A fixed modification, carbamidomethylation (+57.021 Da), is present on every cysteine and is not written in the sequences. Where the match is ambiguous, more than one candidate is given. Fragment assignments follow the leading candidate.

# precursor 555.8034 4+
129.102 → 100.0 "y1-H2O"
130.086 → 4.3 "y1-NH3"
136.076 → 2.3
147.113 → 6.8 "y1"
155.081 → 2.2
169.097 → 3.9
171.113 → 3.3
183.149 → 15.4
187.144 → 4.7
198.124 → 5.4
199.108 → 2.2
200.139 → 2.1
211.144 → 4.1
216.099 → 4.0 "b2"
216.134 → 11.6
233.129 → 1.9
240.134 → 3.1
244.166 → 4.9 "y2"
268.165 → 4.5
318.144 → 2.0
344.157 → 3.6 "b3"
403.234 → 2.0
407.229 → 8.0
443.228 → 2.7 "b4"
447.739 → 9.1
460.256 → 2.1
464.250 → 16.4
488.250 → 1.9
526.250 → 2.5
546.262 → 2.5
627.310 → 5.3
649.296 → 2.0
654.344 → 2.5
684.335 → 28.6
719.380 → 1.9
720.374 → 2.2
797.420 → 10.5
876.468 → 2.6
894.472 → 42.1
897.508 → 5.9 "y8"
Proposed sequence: SQQVQEPAVVEKPVEEAKPK (0.90)
Mods: none
Theoretical neutral mass: 2219.1798 Da
Precursor error: +2.1 ppm
Matched intensity: 39%
Cleavages seen: 6 of 19
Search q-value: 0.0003
From protein: Lipoprotein, putative (TDE_2350, Q73K72)
Observed mass: 2219.184 Da

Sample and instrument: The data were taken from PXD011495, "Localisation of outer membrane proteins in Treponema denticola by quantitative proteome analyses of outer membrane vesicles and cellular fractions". Material from Treponema denticola ATCC 35405 was analysed. Digestion protease: trypsin. The data come from Q Exactive.